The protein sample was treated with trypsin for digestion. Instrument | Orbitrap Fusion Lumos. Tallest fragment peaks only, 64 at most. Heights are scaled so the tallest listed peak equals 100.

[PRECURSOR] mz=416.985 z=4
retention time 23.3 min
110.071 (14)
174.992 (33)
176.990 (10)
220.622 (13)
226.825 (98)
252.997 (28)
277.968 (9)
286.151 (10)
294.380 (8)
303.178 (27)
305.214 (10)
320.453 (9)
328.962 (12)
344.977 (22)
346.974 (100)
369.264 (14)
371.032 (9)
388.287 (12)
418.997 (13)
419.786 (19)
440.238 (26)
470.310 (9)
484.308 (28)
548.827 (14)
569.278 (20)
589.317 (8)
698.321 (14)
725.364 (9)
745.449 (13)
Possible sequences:
- [TMTpro]-K[TMTpro]TEEEHQR: near certain
Modified residues: a TMTpro tag on the N-terminus and a TMTpro tag on K1 | Intensity explained: 34% | Order taken from the database: Q7-R8
Identified fragments:
110.071 imm(H)
220.622 y3²⁺
286.151 y2-NH3
303.178 y2
305.214 intact tag
369.264 b1²⁺
419.786 b2²⁺
440.238 y3
484.308 b3²⁺
548.827 b4²⁺
569.278 y4
698.321 y5